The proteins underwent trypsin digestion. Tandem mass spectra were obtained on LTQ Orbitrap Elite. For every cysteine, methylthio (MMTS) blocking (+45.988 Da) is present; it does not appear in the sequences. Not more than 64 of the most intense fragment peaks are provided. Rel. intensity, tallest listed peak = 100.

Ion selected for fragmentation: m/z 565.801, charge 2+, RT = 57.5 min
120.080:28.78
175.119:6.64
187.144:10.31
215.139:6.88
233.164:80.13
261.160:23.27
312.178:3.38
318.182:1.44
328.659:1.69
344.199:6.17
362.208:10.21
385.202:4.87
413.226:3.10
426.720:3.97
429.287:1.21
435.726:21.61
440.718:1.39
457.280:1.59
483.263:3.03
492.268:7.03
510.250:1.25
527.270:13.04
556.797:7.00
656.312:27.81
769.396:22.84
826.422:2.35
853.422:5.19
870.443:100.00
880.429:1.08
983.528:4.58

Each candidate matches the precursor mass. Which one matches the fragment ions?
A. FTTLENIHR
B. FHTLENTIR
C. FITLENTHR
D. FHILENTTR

C = FITLENTHR. Matching b and y ions: 4 for A, 3 for B, 14 for C and 3 for D.

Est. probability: 0.99
Peak labels:
| m/z | ion |
|---|---|
| 120.080 | imm(F) |
| 175.119 | y1 |
| 187.144 | int. IT-CO |
| 215.139 | int. IT |
| 233.164 | a2 |
| 261.160 | b2 |
| 312.178 | y2 |
| 328.659 | y5 2+ |
| 344.199 | b3-H2O |
| 362.208 | b3 |
| 385.202 | y6 2+ |
| 413.226 | y3 |
| 426.720 | y7-H2O 2+ |
| 435.726 | y7 2+ |
| 457.280 | b4-H2O |
| 483.263 | y8-H2O 2+ |
| 492.268 | y8 2+ |
| 527.270 | y4 |
| 556.797 | parent-H2O 2+ |
| 656.312 | y5 |
| 769.396 | y6 |
| 853.422 | y7-NH3 |
| 870.443 | y7 |
| 983.528 | y8 |